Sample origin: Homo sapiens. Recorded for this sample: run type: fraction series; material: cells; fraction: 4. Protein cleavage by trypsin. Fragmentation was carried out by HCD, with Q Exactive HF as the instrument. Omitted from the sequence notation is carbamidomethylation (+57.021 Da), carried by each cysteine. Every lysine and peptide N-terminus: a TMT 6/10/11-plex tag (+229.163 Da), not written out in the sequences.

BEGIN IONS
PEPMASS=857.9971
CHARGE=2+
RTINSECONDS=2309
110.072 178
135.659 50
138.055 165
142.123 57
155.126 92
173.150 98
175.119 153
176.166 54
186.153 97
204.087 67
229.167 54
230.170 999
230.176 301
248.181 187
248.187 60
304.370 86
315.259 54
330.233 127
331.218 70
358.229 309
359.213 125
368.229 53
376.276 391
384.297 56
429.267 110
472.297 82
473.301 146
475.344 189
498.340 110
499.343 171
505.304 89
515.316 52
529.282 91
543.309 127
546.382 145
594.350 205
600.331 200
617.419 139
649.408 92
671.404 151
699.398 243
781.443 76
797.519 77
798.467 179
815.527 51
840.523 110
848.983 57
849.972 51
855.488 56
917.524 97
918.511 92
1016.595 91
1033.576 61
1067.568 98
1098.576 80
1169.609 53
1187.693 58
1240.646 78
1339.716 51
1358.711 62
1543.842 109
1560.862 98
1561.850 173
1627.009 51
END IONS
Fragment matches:
376.276  y1
475.344  y2
546.382  y3
617.419  y4
917.524  y7
1016.595  y8
358.229  b1
429.267  b2
543.309  b3
600.331  b4
699.398  b5
798.467  b6
855.488  b7
1098.576  b9
1169.609  b10
1240.646  b11
1339.716  b12
781.443  b6-NH3
330.233  a1
515.316  a3
671.404  a5
848.983  precursor-H2O²⁺
230.170  tag ion
Likeliest peptide: QANGVVGNEAAVK, 99%
Modified residues: only the fixed ones
Error: +1.0 ppm
Matched intensity: 49%
Bonds covered: 11 of 12
Source protein: Translocation protein SEC63 homolog (SEC63, Q9UGP8)
Protein positions: 551-563
Protein's organism: Homo sapiens
Measured neutral mass: 1713.980 Da
Residues the ladder does not order: N8-E9